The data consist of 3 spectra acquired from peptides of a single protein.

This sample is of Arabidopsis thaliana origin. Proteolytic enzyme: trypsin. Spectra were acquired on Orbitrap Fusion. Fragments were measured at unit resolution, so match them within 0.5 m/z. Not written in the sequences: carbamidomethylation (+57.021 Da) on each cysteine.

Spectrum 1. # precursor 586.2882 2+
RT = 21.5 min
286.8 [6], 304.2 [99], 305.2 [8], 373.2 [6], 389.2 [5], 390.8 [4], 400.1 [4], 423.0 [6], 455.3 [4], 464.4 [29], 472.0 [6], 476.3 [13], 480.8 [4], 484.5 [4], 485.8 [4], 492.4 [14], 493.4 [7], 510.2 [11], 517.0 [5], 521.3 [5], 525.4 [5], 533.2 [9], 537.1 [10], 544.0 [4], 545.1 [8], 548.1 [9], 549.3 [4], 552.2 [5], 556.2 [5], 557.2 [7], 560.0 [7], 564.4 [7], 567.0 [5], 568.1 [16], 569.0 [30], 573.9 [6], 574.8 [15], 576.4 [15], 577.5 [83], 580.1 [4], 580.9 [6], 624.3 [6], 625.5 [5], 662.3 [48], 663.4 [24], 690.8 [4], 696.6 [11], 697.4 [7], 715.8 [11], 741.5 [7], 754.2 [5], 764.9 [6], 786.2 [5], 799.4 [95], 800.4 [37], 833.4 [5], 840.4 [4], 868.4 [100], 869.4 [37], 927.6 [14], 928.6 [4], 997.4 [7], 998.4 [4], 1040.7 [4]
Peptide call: MLKHWGDER, very high, 99%
Ions assigned:
b7 868.4
y2 304.2
y6 799.4
precursor-H2O^2 577.5
y5 662.3
y6 iso1 800.4
b7 iso1 869.4
y7^2 464.4
y5 iso1 663.4
y7 927.6
b4-H2O 492.4
y4 476.3
b5 696.6
b4 510.2
b8 997.4
b3 373.2
b8 iso1 998.4
y7 iso1 928.6

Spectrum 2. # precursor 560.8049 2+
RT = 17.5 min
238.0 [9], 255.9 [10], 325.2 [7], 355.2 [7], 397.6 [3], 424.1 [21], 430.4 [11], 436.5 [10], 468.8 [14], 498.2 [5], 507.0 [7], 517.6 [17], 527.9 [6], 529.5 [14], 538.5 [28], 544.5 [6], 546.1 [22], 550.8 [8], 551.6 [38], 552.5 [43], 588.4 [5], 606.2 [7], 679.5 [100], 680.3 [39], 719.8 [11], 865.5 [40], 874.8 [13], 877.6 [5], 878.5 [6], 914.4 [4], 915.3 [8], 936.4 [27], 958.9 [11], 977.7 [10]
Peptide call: SPASVYSGKPK, very high, 99%
Ions assigned:
y6 679.5
y8 865.5
precursor-H2O^2 551.6
y9 936.4
b5-H2O or y8-H2O^2 424.1
y10^2 517.6
y9^2 468.8
b3 255.9
b3-H2O 238.0
b4-H2O 325.2
y3-NH3 355.2
b9 877.6
y5-H2O 498.2

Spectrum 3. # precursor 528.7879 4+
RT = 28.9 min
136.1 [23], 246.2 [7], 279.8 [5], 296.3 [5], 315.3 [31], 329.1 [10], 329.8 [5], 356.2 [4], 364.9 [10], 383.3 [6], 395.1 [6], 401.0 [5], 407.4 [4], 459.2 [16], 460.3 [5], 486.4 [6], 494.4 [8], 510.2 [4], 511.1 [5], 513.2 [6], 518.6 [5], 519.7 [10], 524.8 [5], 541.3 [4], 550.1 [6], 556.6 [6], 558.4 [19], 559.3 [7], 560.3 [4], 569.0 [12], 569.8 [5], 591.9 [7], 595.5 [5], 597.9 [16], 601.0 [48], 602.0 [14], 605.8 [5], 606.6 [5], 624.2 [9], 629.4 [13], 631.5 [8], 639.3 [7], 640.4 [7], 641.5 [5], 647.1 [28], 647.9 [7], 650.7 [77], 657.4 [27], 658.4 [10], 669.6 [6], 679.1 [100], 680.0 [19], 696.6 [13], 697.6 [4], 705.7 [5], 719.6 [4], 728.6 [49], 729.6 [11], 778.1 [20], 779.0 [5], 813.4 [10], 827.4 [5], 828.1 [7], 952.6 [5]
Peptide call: YGTHVVVGVTM[Oxidation]GGKDVIHVK, very high, 99%
Ions assigned:
y13^2 679.1
y12^2 or y19^3 650.7
y14^2 728.6
y11^2 601.0
b6 657.4
imm Y 136.1
y15^2 778.1
b5 558.4
b4 459.2
y17^3 597.9
b6 iso1 658.4
b8 813.4
b6^2 329.1
y18^3 631.5
y2 246.2
b5 iso1 559.3
b6-H2O 639.3
y3 383.3
y9 952.6
y5 595.5
b4 iso1 460.3
y16^2 827.4

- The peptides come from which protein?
  MACPF domain-containing protein NSL1 (NSL1, Q9SGN6).

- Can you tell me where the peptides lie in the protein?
  YGTHVVVGVTMGGKDVIHVK (176-195), MLKHWGDER (210-218), SPASVYSGKPK (228-238).

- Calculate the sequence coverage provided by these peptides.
  In residues: 40 of 612, or 7%.